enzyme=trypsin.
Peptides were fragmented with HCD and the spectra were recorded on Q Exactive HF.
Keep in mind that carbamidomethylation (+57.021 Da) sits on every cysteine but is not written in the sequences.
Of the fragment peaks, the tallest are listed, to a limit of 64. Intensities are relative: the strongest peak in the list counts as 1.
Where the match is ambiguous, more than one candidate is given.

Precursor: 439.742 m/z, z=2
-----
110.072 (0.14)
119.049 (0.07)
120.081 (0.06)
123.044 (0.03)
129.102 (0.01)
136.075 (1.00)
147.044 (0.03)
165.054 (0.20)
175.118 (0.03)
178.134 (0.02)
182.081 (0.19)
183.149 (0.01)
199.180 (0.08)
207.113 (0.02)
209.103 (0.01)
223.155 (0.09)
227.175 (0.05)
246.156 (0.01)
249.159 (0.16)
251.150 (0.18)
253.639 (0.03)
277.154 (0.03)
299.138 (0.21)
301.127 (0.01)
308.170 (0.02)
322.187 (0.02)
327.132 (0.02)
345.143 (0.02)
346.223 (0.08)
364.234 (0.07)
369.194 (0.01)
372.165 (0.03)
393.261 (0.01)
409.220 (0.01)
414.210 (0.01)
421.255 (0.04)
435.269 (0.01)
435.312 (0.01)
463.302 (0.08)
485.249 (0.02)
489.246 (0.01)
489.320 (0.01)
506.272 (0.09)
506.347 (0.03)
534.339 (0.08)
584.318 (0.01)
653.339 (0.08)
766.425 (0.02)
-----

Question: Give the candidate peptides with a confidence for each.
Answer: HLLVAYY 95%

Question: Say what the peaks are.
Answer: 110.07 imm. H, 136.08 imm. Y, 182.08 y_1, 199.18 int. LL-CO, 223.16 a_2, 227.18 int. LL, 251.15 b_2, 327.13 y_2-H2O, 345.14 y_2, 346.22 b_3-H2O, 364.23 b_3, 463.30 b_4, 506.35 a_5, 534.34 b_5

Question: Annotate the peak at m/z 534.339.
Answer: Ion b_5 is the peak at m/z 534.339: the first 5 residues (HLLVA), charge 1+.